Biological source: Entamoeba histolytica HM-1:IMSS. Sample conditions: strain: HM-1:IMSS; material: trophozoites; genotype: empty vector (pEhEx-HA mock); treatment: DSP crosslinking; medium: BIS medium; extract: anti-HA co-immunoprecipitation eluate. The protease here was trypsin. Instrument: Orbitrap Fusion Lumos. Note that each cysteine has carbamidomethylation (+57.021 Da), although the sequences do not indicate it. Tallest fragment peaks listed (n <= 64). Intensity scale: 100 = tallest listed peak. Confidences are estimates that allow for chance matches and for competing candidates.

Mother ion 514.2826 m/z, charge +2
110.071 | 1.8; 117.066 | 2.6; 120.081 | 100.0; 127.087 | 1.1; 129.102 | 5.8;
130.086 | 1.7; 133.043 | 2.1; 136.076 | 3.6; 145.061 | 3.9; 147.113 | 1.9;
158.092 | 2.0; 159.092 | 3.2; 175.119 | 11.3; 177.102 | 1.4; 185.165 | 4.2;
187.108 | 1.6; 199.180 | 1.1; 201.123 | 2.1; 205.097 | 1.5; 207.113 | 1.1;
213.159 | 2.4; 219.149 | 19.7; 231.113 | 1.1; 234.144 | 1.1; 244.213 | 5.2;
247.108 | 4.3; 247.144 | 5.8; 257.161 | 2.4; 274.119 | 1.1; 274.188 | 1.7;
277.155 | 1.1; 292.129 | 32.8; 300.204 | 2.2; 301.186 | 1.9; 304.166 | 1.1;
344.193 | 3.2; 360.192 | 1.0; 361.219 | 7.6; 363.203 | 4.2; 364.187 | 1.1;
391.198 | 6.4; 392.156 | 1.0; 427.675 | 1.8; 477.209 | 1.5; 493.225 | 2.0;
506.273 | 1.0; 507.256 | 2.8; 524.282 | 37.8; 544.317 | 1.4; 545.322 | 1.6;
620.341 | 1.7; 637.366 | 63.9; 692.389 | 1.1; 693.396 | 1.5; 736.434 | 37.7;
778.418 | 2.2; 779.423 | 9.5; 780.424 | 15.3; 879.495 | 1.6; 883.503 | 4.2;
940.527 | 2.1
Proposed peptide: SGFVIYSVR
Estimated confidence: 0.99
Mods: none; Error: +0.8 ppm; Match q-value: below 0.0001; Protein match: Ribosomal protein L15 (EHI_020300, C4M7U2); Taxon: Entamoeba histolytica; Observed mass: 1026.551 Da; Residues the ladder does not order: none
Ions assigned:
110.071 | 1.8 ?; 117.066 | 2.6 a2; 120.081 | 100.0 Imm-F; 127.087 | 1.1 ?; 129.102 | 5.8 ?;
130.086 | 1.7 ?; 133.043 | 2.1 ?; 136.076 | 3.6 Imm-Y; 145.061 | 3.9 b2; 147.113 | 1.9 ?;
158.092 | 2.0 y1-17; 159.092 | 3.2 ?; 175.119 | 11.3 y1; 177.102 | 1.4 int. GF-28; 185.165 | 4.2 int. VI-28;
187.108 | 1.6 int. SV; 199.180 | 1.1 ?; 201.123 | 2.1 ?; 205.097 | 1.5 int. GF; 207.113 | 1.1 ?;
213.159 | 2.4 int. VI; 219.149 | 19.7 int. FV-28; 231.113 | 1.1 ?; 234.144 | 1.1 ?; 244.213 | 5.2 ?;
247.108 | 4.3 ?; 247.144 | 5.8 int. FV; 257.161 | 2.4 y2-17; 274.119 | 1.1 b3-18; 274.188 | 1.7 y2;
277.155 | 1.1 int. IY; 292.129 | 32.8 b3; 300.204 | 2.2 ?; 301.186 | 1.9 ?; 304.166 | 1.1 int. GFV;
344.193 | 3.2 y3-17; 360.192 | 1.0 ?; 361.219 | 7.6 y3; 363.203 | 4.2 a4; 364.187 | 1.1 int. IYS;
391.198 | 6.4 b4; 392.156 | 1.0 ?; 427.675 | 1.8 ?; 477.209 | 1.5 ?; 493.225 | 2.0 ?;
506.273 | 1.0 y4-18; 507.256 | 2.8 y4-17; 524.282 | 37.8 y4; 544.317 | 1.4 ?; 545.322 | 1.6 ?;
620.341 | 1.7 y5-17; 637.366 | 63.9 y5; 692.389 | 1.1 ?; 693.396 | 1.5 ?; 736.434 | 37.7 y6;
778.418 | 2.2 ?; 779.423 | 9.5 ?; 780.424 | 15.3 ?; 879.495 | 1.6 ?; 883.503 | 4.2 y7;
940.527 | 2.1 y8